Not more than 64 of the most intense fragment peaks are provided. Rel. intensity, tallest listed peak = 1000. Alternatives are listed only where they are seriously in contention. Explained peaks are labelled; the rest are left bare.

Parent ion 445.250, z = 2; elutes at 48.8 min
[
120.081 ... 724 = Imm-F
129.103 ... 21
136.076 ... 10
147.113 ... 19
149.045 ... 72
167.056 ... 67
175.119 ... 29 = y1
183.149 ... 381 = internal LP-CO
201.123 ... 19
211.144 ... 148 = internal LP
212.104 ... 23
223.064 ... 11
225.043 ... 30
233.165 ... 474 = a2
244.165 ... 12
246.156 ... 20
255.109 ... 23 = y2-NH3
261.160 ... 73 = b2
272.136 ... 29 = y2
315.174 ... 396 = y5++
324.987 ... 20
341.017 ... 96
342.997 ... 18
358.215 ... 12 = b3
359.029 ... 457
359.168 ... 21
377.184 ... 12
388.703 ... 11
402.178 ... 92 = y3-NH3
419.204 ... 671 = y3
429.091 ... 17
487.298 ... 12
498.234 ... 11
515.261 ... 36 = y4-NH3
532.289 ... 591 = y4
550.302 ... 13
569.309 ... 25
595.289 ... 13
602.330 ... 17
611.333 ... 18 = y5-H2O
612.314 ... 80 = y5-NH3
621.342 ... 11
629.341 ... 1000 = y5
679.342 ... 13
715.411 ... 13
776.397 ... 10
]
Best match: FLPLFD[Dehydrated]R
ID confidence: 0.90
Protein match: 10 kDa heat shock protein, mitochondrial (HSPE1, P61604)
Protein positions: 9-15
Protein's organism: Homo sapiens
Residues whose order the peaks leave open: F1-L2

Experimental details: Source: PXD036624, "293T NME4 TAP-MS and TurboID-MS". The sample comes from Homo sapiens. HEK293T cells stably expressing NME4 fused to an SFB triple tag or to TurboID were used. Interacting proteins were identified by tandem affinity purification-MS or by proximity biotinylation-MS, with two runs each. Recorded for this sample: strain: HEK293T; material: cells; treatment: bait: NME4. The protease used was trypsin. Spectra were acquired by HCD fragmentation; the instrument was Q Exactive HF.